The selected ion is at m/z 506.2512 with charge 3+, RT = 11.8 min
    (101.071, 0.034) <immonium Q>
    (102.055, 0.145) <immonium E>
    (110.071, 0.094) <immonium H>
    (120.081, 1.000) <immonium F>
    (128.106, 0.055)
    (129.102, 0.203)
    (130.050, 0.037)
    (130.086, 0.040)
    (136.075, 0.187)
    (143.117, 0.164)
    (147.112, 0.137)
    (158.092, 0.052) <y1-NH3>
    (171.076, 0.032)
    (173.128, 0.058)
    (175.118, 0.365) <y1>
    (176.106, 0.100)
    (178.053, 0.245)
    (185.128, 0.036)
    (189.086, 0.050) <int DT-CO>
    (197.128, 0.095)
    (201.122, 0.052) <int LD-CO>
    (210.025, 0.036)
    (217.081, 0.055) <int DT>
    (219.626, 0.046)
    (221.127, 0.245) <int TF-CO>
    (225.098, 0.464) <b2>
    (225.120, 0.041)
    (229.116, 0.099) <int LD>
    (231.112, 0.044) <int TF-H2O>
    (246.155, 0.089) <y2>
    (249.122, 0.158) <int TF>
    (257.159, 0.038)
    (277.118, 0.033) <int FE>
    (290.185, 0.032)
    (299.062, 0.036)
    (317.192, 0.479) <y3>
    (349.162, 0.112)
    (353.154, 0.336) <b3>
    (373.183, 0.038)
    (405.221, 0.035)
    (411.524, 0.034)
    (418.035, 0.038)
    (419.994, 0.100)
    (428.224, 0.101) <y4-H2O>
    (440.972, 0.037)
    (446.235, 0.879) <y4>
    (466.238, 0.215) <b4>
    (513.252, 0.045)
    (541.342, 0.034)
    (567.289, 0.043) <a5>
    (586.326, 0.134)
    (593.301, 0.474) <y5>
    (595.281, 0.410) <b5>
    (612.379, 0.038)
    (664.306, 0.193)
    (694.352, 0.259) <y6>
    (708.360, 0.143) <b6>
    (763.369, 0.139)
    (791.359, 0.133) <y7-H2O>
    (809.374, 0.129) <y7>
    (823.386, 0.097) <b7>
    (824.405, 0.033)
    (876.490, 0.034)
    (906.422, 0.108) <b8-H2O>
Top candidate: SHQIELDTFEAAR
Confidence: 99%
Elemental formula: C65H101N19O23
Error: +0.0 ppm
Matched intensity: 72%
Backbone bonds with an ion: 11 of 12
Organism: Dictyostelium discoideum
Order taken from the database: S1-H2

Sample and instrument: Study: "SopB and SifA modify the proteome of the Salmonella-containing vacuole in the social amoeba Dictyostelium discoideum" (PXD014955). Species listed for the study: Dictyostelium discoideum and Salmonella enterica subsp. enterica serovar Typhimurium str. 14028S. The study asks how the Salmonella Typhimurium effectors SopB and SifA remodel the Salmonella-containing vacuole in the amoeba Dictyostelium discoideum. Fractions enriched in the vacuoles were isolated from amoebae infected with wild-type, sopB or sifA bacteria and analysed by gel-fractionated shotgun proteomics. Recorded for this sample: fraction: gel slice 4. The protein sample was treated with trypsin for digestion. Instrument = Q Exactive; fragmentation = HCD.